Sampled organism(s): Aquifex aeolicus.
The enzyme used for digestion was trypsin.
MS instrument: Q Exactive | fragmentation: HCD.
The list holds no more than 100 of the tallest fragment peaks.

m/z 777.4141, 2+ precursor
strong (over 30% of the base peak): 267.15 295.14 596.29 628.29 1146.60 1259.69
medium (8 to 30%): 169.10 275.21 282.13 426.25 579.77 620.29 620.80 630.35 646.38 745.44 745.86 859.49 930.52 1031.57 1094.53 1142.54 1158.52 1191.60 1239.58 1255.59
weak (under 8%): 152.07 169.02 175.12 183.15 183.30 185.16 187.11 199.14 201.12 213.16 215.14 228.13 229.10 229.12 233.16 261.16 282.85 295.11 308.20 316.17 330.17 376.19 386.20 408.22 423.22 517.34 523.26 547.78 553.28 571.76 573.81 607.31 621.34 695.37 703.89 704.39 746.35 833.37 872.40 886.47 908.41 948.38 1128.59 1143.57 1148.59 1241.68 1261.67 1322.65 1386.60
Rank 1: FFLDTANVEEIKK (confidence 99%)
Mods: none; Error: -0.0 ppm; Explained intensity: 47%; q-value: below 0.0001; Organism: Aquifex aeolicus; Order taken from the database: E10-I11
Fragment ions: y2 at 275.21 | y4 at 517.34 | y5 at 646.38 | y6 at 745.44 | y7 at 859.49 | y8 at 930.52 | y9 at 1031.57 | y10 at 1146.60 | y10 2+ at 573.81 | y11 at 1259.69 | y11 2+ at 630.35 | y12 2+ at 703.89 | b2 at 295.14 | b3 at 408.22 | b4 at 523.26 | y10-H2O at 1128.59 | y11-H2O at 1241.68 | y11-H2O 2+ at 621.34 | y12-NH3 2+ at 695.37 | a2 at 267.15 | int(LD-CO) at 201.12 | int(LD) at 229.12 | int(FL-CO) at 233.16 | int(FL) at 261.16 | int(LDT) at 330.17 | int(FLD) at 376.19 | int(TANV) at 386.20 | y12 2+ isotope at 704.39